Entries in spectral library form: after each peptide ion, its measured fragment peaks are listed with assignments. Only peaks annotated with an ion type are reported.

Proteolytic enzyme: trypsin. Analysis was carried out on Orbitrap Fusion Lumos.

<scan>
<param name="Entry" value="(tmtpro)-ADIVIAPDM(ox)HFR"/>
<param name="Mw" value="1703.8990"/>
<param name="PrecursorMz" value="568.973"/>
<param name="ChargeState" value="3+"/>
<moz>110.0710 305.2148 376.2513 377.6851 409.6828 445.2025 491.2781 542.2797 576.3657 604.3606 606.2783 657.3087 703.4284 754.3606 816.5112 818.3626 825.3975 889.3988 938.4827 1002.4843</moz>
<RelativeIntensity>93 79 62 126 216 71 668 309 99 999 108 114 891 603 97 188 294 160 179 71</RelativeIntensity>
<ann>"imm. H" "tag ion" "b1+" "y6-CH4SO++" "y6++" "y7++" "b2+" "y9-H2O++" "a3+" "b3+" "y4+" "y5-CH4SO+" "b4+" "y6-CH4SO+" "b5+" "y6+" "y7-CH4SO+" "y7+" "y8-CH4SO+" "y8+"</ann>
</scan>
Confidence in the match: 0.99

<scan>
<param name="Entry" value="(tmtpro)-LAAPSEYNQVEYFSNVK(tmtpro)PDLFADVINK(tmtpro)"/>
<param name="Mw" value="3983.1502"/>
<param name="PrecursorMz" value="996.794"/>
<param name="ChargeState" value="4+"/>
<moz>305.2160 390.3041 418.2999 451.3197 489.3353 560.3723 565.3611 659.3002 678.4462 733.4527 744.4572 777.5163 873.4999 892.5449 934.5652 1036.5662 1435.8094</moz>
<RelativeIntensity>122 110 138 276 161 999 518 119 477 258 180 176 464 129 222 298 228</RelativeIntensity>
<ann>"tag ion" "a1+" "b1+" "y1+" "b2+" "b3+" "y2+" "internal PDLFAD" "y3+" "internal SNVK(tmtpro)" "b5+" "y4+" "b6+" "y5+" "y11++" "b7+" "y10+"</ann>
</scan>
Confidence in the match: 0.99

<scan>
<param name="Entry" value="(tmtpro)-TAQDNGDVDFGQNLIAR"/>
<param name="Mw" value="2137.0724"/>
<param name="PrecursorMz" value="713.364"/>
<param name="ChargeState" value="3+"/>
<moz>120.0806 175.1185 230.0768 246.1556 287.0973 305.2139 359.2393 406.2610 449.3061 459.2875 472.3224 477.2983 577.3639 586.3657 605.3568 703.3597 720.3827 754.4215 771.4457 834.4258 918.5134 989.4461 1006.4732 1016.5172 1033.5396 1132.6071 1220.5669 1247.6390</moz>
<RelativeIntensity>165 167 61 266 67 93 183 392 62 87 114 660 69 230 609 91 449 85 909 111 662 200 512 68 999 206 113 70</RelativeIntensity>
<ann>"imm. F" "y1+" "internal DN" "y2+" "internal DNG" "tag ion" "y3+" "b1+" "a2+" "b2-H2O+" "y4+" "b2+" "a3+" "y5+" "b3+" "b4-NH3+" "b4+" "y7-NH3+" "y7+" "b5+" "y8+" "b7-NH3+" "b7+" "y9-NH3+" "y9+" "y10+" "b9+" "y11+"</ann>
</scan>
Confidence in the match: 0.99

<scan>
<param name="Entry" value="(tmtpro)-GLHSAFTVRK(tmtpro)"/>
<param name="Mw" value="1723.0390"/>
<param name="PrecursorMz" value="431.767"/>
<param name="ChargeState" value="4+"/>
<moz>110.0710 305.2142 306.6925 341.2025 350.2079 362.2350 417.2486 425.2485 427.2643 427.5141 447.3238 451.3181 475.3186 513.3245 556.8395 590.3956 625.3714</moz>
<RelativeIntensity>713 107 228 136 105 592 86 89 101 98 373 149 999 180 692 66 80</RelativeIntensity>
<ann>"imm. H" "tag ion" "b3++" "b4-H2O++" "b4++" "b1+" "y8+++" "b9+++" "precursor-H2O++++" "precursor-NH3++++" "a2+" "y1+" "b2+" "y6++" "y7++" "y2-NH3+" "y8++"</ann>
</scan>
Confidence in the match: 0.99